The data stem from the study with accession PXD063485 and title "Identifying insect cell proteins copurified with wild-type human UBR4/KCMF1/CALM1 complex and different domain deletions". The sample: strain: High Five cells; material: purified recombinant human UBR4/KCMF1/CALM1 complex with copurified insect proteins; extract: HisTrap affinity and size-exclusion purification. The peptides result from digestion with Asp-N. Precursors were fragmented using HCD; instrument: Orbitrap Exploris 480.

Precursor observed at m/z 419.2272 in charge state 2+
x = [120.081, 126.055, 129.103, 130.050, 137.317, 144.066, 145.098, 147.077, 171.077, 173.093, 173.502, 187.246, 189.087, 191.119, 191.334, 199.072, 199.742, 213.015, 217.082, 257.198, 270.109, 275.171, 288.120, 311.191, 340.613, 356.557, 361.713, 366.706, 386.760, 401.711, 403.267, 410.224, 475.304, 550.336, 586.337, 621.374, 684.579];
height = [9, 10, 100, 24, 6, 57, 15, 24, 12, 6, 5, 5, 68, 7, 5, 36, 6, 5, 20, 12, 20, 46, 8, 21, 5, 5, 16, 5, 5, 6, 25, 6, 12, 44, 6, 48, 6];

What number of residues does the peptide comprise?
Its length is 7 residues.

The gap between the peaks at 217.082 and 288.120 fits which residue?
Subtraction gives 71.038, which matches the residue mass of alanine (A) (71.037).

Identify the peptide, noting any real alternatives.
1. DTAFKKQ, probability 0.99

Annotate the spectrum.
| m/z | ion |
|---|---|
| 147.08 | y_1 |
| 275.17 | y_2 |
| 403.27 | y_3 |
| 550.34 | y_4 |
| 621.37 | y_5 |
| 311.19 | y_5 2+ |
| 361.71 | y_6 2+ |
| 217.08 | b_2 |
| 288.12 | b_3 |
| 130.05 | y_1-NH3 |
| 199.07 | b_2-H2O |
| 270.11 | b_3-H2O |
| 189.09 | a_2 |
| 410.22 | precursor-H2O 2+ |
| 145.10 | int. TA-CO |
| 173.09 | int. TA |
| 257.20 | int. KK |
| 475.30 | int. AFKK |
| 120.08 | immonium F |